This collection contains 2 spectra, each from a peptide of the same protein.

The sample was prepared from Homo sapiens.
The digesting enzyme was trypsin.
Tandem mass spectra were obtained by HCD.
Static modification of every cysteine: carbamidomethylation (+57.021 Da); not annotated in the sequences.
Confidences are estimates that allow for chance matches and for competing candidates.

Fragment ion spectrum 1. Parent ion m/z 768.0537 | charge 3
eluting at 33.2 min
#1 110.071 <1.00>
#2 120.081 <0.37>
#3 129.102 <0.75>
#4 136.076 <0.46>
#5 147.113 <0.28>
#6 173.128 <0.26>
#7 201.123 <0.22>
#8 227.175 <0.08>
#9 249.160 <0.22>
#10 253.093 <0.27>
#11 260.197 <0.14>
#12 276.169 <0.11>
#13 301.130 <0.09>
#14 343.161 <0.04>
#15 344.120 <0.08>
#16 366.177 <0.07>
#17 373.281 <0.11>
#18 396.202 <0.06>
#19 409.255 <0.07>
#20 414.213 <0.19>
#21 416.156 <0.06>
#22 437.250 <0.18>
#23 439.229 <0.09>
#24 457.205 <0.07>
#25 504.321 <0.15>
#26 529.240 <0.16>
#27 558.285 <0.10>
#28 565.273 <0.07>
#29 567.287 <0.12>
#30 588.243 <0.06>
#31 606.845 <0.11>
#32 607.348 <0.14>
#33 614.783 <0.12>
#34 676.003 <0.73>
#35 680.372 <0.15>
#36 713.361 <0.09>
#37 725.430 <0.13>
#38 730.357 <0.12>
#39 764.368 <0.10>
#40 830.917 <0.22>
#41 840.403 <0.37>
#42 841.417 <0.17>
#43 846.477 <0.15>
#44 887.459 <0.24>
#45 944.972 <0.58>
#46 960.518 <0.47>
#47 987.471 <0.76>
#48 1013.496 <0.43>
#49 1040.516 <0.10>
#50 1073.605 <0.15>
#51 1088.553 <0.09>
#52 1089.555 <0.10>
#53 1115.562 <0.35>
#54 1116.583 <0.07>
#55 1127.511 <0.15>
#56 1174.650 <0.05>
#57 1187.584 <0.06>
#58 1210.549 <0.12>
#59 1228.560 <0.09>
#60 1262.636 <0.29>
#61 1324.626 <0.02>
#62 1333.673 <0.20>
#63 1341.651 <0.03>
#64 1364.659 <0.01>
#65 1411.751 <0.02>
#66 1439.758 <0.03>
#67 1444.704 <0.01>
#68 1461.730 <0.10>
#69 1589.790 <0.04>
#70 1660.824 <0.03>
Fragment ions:
ion	m/z
y2 +TR	276.169
y3 +Y	439.229
y4 +Q	567.287
y5 +L	680.372
y6 +C	840.403
y7 +F	987.471
y8 +K	1115.562
y8^2	558.285
y9 +F	1262.636
y10 +A	1333.673
y11 +Q	1461.730
y12 +Q	1589.790
y13 +A	1660.824
y13^2	830.917
y14^2 +I	887.459
y15^2 +D	944.972
y16^2 +H	1013.496
y16^3	676.003
y17^3 +Y	730.357
b3 +LYH	414.213
b4 +D	529.240
b6 +IA	713.361
b7 +Q	841.417
b9 +QA	1040.516
b10 +F	1187.584
y11-NH3	1444.704
b3-H2O	396.202
a2	249.160
int HD	253.093
int YH	301.130
int HDI	366.177
int YHD	416.156
Imm-H	110.071
Imm-F	120.081
Imm-Y	136.076
Best match: LYHDIAQQAFKFCLQYTR
Certainty: 99%

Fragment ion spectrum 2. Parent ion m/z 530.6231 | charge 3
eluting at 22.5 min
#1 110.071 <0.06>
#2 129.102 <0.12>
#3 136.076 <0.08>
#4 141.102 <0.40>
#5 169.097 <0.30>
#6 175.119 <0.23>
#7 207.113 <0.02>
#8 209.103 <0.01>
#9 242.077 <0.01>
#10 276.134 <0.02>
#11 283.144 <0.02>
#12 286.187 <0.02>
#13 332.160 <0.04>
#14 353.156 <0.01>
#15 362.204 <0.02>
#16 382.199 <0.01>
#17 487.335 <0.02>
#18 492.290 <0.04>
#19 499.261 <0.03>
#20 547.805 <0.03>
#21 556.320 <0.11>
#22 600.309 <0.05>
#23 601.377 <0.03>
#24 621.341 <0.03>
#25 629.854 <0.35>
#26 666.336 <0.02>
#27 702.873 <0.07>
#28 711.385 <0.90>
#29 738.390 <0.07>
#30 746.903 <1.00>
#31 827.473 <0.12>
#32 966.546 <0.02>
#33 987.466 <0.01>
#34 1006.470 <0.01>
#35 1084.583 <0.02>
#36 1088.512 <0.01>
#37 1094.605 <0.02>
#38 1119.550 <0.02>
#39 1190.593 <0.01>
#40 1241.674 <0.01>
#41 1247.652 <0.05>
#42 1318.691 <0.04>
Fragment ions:
ion	m/z
y1 +R	175.119
y4 +ALK	487.335
y5 +N	601.377
y7 +PE	827.473
y8^2 +R	492.290
y9^2 +Q	556.320
y10^2 +F	629.854
y11^2 +Y	711.385
y12^2 +A	746.903
b2 +PA	169.097
b3 +Y	332.160
b6^2 +FQR	382.199
y2-NH3	286.187
y8-NH3	966.546
y9-NH3	1094.605
y9-NH3^2	547.805
y10-NH3	1241.674
y10-NH3^2	621.341
y11-NH3^2	702.873
y12-NH3^2	738.390
a2	141.102
int FQ	276.134
Imm-Y	136.076
Best match: PAYFQRPENALKR
Certainty: 99%

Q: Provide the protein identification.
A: Eukaryotic translation initiation factor 3 subunit A (EIF3A, Q14152).

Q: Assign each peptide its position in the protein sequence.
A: PAYFQRPENALKR (2-14), LYHDIAQQAFKFCLQYTR (173-190).

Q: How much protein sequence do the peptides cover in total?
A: Coverage: 31 of 1382 residues, 2%.